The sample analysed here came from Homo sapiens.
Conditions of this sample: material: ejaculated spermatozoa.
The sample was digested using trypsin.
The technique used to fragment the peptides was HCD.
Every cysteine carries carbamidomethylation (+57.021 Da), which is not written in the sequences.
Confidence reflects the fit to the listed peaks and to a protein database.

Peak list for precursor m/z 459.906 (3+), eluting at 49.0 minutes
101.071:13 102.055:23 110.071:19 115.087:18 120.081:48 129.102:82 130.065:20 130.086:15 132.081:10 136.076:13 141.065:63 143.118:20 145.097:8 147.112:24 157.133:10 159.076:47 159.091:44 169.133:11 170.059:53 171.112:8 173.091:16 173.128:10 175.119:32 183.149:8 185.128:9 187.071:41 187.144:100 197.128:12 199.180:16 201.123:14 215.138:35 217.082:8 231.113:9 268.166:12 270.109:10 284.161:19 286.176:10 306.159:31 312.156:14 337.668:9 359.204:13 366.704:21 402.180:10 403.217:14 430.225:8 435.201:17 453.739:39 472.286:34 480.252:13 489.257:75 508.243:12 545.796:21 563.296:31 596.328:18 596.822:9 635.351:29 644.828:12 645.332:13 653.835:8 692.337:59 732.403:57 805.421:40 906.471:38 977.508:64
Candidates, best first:
1. ADTIATIEKEMR	0.99
Modified residues: none
Organism: Homo sapiens
Precursor neutral mass: 1376.696 Da
Fragment assignments:
102.055: imm(E)
159.076: a(2)
175.119: y(1)
187.071: b(2)
268.166: int TIA-H2O
270.109: b(3)-H2O
286.176: int TIA
306.159: y(2)
337.668: y(5)-H2O²⁺
403.217: y(6)²⁺
435.201: y(3)
453.739: y(7)²⁺
480.252: y(8)-H2O²⁺
489.257: y(8)²⁺
545.796: y(9)²⁺
563.296: y(4)
596.328: y(10)²⁺
644.828: y(11)-H2O²⁺
645.332: y(11)-H2O²⁺ M+1
653.835: y(11)²⁺
692.337: y(5)
805.421: y(6)
906.471: y(7)
977.508: y(8)